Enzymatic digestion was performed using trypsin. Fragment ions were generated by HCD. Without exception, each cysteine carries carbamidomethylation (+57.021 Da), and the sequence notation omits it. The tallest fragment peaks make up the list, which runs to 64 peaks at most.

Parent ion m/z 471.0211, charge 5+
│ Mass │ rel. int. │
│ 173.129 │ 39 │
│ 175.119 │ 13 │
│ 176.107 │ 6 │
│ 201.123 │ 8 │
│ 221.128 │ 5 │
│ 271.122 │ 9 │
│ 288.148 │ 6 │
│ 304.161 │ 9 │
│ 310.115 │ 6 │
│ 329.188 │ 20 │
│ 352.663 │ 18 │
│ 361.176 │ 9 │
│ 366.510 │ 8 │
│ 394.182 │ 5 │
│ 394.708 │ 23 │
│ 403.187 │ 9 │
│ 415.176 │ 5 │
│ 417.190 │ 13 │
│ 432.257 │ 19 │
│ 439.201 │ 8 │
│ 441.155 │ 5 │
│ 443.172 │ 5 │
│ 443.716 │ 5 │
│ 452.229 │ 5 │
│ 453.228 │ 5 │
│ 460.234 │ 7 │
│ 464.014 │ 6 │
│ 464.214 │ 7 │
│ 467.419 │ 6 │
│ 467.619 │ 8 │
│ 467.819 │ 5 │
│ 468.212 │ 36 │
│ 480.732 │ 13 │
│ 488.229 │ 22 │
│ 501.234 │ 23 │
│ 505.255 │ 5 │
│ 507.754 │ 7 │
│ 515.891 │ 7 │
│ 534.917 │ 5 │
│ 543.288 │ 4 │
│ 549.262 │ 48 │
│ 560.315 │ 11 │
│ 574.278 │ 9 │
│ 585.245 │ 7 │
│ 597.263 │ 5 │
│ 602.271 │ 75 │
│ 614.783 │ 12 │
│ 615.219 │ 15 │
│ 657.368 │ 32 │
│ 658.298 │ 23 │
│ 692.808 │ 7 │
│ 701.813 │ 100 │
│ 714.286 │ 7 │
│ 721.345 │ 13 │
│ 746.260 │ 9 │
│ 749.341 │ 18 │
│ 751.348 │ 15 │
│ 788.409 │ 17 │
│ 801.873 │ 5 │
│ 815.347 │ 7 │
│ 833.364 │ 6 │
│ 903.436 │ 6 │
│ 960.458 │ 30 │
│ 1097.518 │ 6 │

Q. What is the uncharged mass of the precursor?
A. 2350.069 Da, which is the difference m/z − 1.00728 multiplied by 5.

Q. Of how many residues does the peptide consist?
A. Residue count: 20.

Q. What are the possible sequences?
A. MREANFTVSSMHGDMPQKER
Probability correct: 99%

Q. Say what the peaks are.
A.
175.119 y1
304.161 y2
432.257 y3
560.315 y4
657.368 y5
329.188 y5 2+
788.409 y6
394.708 y6 2+
903.436 y7
960.458 y8
480.732 y8 2+
1097.518 y9
549.262 y9 2+
366.510 y9 3+
614.783 y10 2+
658.298 y11 2+
439.201 y11 3+
701.813 y12 2+
468.212 y12 3+
751.348 y13 2+
501.234 y13 3+
801.873 y14 2+
534.917 y14 3+
288.148 b2
417.190 b3
488.229 b4
602.271 b5
749.341 b6
543.288 y4-NH3
692.808 y12-H2O 2+
271.122 b2-NH3
585.245 b5-NH3
833.364 b7-NH3
460.234 a4
574.278 a5
721.345 a6
467.419 precursor-H2O 5+
467.619 precursor-NH3 5+
173.129 internal TV-CO
201.123 internal TV
310.115 internal HGD
441.155 internal MHGD
443.172 internal SSMH
467.819 precursor-NH3 5+ isotope

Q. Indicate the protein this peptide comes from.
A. Eukaryotic initiation factor 4A-III (EIF4A3, P38919), residues 297 to 316.